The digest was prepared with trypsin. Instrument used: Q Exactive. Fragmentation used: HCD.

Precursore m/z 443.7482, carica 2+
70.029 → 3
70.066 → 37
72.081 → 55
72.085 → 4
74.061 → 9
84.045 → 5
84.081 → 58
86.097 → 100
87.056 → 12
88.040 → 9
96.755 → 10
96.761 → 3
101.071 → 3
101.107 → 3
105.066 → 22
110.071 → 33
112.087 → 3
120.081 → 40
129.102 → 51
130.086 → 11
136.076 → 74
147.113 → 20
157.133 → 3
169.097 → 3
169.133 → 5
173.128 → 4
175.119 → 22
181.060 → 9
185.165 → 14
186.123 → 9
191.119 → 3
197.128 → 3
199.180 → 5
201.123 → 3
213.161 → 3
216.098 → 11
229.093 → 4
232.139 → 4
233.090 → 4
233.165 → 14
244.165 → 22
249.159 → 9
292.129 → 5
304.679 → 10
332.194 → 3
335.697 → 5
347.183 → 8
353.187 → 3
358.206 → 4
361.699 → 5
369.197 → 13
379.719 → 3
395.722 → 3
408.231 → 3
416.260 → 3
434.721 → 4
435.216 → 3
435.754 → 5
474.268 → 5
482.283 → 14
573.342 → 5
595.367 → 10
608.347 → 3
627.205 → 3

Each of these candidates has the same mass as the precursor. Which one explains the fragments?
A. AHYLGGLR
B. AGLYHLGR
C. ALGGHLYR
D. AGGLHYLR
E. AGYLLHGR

E: AGYLLHGR. The b and y ion matches total 2 for A, 5 for B, 2 for C, 3 for D and 8 for E.

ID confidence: very high
Fragment assignments:
175.12: y1
232.14: y2
369.20: y3
482.28: y4
595.37: y5
379.72: y6++
408.23: y7++
292.13: b3
101.07: a2
86.10: immonium L/I
110.07: immonium H
112.09: immonium R-NH3
136.08: immonium Y